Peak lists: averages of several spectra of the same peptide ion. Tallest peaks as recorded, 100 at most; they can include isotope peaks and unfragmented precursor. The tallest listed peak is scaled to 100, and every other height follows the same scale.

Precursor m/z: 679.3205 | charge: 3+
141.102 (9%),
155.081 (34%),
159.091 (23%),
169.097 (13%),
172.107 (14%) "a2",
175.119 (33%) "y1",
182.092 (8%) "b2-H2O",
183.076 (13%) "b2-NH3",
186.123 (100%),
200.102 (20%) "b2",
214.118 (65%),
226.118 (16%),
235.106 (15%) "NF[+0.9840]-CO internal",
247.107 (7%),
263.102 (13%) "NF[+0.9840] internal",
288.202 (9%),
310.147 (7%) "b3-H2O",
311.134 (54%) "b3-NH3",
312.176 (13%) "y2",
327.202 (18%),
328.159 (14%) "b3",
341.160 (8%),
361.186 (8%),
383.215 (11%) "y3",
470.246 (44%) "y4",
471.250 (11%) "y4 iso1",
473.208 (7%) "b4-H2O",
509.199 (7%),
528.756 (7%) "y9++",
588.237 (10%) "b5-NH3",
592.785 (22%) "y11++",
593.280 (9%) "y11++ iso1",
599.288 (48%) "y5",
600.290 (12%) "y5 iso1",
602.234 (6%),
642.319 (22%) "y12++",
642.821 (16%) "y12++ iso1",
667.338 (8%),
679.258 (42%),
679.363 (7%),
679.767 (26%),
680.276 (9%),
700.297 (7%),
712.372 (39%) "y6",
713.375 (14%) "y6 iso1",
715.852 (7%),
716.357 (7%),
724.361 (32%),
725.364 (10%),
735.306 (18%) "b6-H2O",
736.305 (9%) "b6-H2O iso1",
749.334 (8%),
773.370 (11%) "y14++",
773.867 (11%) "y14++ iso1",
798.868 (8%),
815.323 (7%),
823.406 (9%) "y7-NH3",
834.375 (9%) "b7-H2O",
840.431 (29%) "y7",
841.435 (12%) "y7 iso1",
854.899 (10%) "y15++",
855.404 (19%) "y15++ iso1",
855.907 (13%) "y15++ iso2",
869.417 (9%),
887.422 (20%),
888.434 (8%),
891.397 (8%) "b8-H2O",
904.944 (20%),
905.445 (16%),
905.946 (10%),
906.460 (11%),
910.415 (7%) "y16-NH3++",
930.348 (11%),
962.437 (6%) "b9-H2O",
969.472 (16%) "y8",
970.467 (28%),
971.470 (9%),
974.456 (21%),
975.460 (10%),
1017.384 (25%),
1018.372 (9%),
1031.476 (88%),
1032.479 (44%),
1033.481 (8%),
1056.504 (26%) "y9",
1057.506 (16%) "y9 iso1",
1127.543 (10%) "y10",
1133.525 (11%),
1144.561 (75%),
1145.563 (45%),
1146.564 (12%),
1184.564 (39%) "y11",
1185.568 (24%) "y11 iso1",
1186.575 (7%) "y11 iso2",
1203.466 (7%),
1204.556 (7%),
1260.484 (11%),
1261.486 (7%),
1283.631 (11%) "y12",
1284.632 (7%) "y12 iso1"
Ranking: {"QAQYNF[+0.9840]VGASEQLESAHR": "confident"}
Elemental formula: C87H130N26O31; Calculated mass: 2034.9395 Da; Bonds covered: 15 of 17; Protein match: Outer membrane protein TolC (tolC, P02930); Position in protein: 326-343

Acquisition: Biological source: Escherichia coli. Ion dissociation was performed by HCD.